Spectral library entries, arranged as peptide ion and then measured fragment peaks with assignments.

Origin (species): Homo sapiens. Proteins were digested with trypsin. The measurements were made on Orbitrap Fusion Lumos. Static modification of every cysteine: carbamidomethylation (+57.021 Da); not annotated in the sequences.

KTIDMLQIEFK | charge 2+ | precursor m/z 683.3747
120.080	26	immonium F
129.093	8	?
129.102	100	y1-H2O
130.086	12	y1-NH3
136.075	23	?
147.112	31	y1
149.101	9	?
149.125	34	?
149.131	36	?
149.163	21	?
149.173	13	?
175.118	10	?
187.144	18	int. TI-CO
197.127	9	int. TI-H2O
201.122	9	?
212.139	12	b2-H2O
215.139	14	int. TI
230.148	9	b2
242.151	9	int. LQ
244.164	10	?
251.149	9	?
294.180	27	y2
311.139	10	?
330.164	11	int. TID
360.158	13	int. IDM
405.212	17	y3-H2O
423.221	11	y3
461.212	9	?
536.306	11	y4
601.303	13	?
674.872	8	?
702.369	15	?
778.473	11	?
830.451	10	b7
850.843	8	?
908.489	20	y7
943.535	10	b8
1023.514	35	y8
1136.603	37	y9
1237.640	35	y10
Confidence: 99%

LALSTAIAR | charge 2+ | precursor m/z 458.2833
110.071	4	?
120.080	5	?
127.086	31	?
130.049	6	?
133.043	11	?
136.075	4	?
155.081	16	?
157.133	18	a2
159.076	4	?
172.108	4	?
175.118	14	y1
183.076	17	?
185.128	18	b2
187.071	20	?
187.107	6	?
189.086	4	?
217.081	9	?
255.145	9	?
258.108	14	?
260.197	5	?
272.171	22	?
288.119	8	?
298.103	9	?
315.112	10	?
316.114	100	?
385.255	12	?
387.151	15	?
429.218	12	?
430.277	5	y4
472.288	9	?
513.314	12	y5-H2O
531.325	13	y5
582.335	5	?
600.346	48	y6-H2O
618.356	30	y6
698.455	5	?
701.360	4	?
731.439	31	y7
760.375	53	?
802.475	17	y8
Confidence: 99%

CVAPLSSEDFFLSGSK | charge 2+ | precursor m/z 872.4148
142.235	4	?
147.113	6	y1
162.595	5	?
169.097	9	int. AP
178.195	36	?
183.149	21	int. PL-CO
211.143	7	int. PL
232.111	100	a2
245.814	6	?
260.106	71	b2
283.541	6	?
291.166	9	y3
331.143	38	b3
378.197	14	y4
404.198	11	?
407.526	6	?
491.281	14	y5
616.268	9	?
638.346	8	y6
707.348	12	y13++
785.414	11	y7
900.439	9	y8
1029.487	10	y9
1094.157	7	?
1116.516	25	y10
1123.487	7	?
1203.552	51	y11
1316.616	16	?
1346.290	8	?
1413.686	65	y13
1484.713	24	y14
Confidence: 99%

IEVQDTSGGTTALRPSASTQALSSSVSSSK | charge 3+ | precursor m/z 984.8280
178.191	21	?
215.139	36	a2
228.134	16	int. VQ
234.144	10	y2
243.133	100	b2
244.092	15	int. QD
321.177	14	y3
342.199	18	b3
343.161	21	int. VQD
367.198	9	?
408.209	20	y4
417.127	7	?
594.309	10	y6
681.342	11	y7
742.917	7	?
768.370	26	y8
881.468	11	y9
950.495	8	?
952.496	9	y10
966.560	7	?
968.502	15	?
983.015	12	y20++
1033.533	8	y21++
1062.043	8	y22++
1090.560	36	y23++
1134.073	32	y24++
1184.605	33	y25++
1185.589	15	?
1187.635	10	?
1242.116	41	y26++
1268.642	9	y13
1288.638	9	?
1289.107	7	?
1297.643	12	y27-NH3++
1306.141	10	y27++
1306.638	25	y27++ M+1
1307.159	12	?
1355.716	11	?
1356.170	20	?
1523.768	9	y16
Confidence: 99%